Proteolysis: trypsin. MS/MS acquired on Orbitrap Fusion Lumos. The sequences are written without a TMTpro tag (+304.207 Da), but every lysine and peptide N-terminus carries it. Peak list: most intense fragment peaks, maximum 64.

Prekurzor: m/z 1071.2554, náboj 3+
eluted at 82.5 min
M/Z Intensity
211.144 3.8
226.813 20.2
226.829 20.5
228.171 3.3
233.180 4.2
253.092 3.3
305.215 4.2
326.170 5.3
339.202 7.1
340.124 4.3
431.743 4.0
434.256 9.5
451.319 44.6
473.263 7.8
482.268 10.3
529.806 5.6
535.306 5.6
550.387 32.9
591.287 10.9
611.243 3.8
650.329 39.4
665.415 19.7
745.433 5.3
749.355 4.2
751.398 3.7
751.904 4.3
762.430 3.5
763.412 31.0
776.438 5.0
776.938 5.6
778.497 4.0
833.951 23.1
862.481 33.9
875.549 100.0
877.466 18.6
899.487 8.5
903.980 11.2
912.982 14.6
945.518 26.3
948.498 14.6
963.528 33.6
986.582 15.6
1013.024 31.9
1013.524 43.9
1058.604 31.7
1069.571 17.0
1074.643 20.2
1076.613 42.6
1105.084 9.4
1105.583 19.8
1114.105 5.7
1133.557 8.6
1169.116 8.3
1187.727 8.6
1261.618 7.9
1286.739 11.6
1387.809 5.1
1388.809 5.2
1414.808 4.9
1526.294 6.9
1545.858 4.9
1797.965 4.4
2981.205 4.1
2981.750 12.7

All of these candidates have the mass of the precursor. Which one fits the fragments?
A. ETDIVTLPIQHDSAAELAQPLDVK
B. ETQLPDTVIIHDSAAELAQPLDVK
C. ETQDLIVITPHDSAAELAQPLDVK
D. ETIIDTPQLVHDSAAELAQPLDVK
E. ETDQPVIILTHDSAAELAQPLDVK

Choice A (ETDIVTLPIQHDSAAELAQPLDVK). Ion types: b and y; matched: 28 for A, 23 for B, 23 for C, 23 for D and 24 for E.

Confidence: fairly high
What each peak is: 451.319: y(1); 550.387: y(2); 665.415: y(3); 778.497: y(4); 875.549: y(5); 1074.643: y(7); 1187.727: y(8); 1387.809: y(10); 1797.965: y(14); 899.487: y(14)^2; 434.256: b(1); 535.306: b(2); 650.329: b(3); 763.412: b(4); 862.481: b(5); 963.528: b(6); 1076.613: b(7); 1286.739: b(9); 1414.808: b(10); 776.438: b(11)^2; 833.951: b(12)^2; 877.466: b(13)^2; 912.982: b(14)^2; 948.498: b(15)^2; 1013.024: b(16)^2; 1069.571: b(17)^2; 1105.084: b(18)^2; 1169.116: b(19)^2; 986.582: y(6)-NH3; 945.518: b(6)-H2O; 1058.604: b(7)-H2O; 903.980: b(14)-H2O^2; 211.144: int LP; 253.092: int HD; 326.170: int PLD; 339.202: int PIQ; 340.124: int HDS; 591.287: int PIQHD; 305.215: intact tag; 776.938: b(11)^2 iso1; 1013.524: b(16)^2 iso1; 1105.583: b(18)^2 iso1; 1388.809: y(10) iso1